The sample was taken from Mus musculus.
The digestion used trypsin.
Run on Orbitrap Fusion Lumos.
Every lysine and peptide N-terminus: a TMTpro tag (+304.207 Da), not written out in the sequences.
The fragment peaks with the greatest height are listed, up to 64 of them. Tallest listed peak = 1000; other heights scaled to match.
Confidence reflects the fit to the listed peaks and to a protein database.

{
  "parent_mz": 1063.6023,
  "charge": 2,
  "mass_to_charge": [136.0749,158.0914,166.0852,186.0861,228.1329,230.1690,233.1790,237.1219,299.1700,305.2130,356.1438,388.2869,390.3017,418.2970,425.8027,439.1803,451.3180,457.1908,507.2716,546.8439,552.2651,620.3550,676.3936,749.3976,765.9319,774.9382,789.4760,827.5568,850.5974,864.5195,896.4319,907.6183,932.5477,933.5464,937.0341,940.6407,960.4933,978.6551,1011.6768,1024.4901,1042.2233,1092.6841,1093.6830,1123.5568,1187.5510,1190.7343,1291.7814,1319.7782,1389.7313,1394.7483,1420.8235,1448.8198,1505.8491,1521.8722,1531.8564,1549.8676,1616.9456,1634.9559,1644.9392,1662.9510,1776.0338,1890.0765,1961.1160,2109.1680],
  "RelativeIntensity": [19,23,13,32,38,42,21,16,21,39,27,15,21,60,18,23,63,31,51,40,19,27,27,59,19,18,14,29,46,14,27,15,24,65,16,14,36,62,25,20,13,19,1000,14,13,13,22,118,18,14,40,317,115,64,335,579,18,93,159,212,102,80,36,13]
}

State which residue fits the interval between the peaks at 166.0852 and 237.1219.
Delta = 71.0367; match: alanine (A) (residue mass 71.0371).

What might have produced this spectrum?
LKGADPEETILNAF (prob. 0.99)

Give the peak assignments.
166.0852 y1+; 237.1219 y2+; 418.2970 b1+; 850.5974 b2+; 907.6183 b3+; 978.6551 b4+; 1093.6830 b5+; 1190.7343 b6+; 1319.7782 b7+; 1448.8198 b8+; 1549.8676 b9+; 1662.9510 b10+; 1776.0338 b11+; 1890.0765 b12+; 1961.1160 b13+; 1531.8564 b9-H2O+; 1644.9392 b10-H2O+; 937.0341 b12-NH3++; 390.3017 a1+; 1291.7814 a7+; 1420.8235 a8+; 1521.8722 a9+; 1634.9559 a10+; 158.0914 int. NA-CO; 186.0861 int. NA; 228.1329 int. LN; 299.1700 int. LNA; 356.1438 int. PEE; 457.1908 int. PEET; 676.3936 int. KGAD; 305.2130 cleaved tag

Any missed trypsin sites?
The peptide has 1, after K2.

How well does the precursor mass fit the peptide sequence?
With a calculated m/z of 1063.6031, the error comes to -0.7 ppm.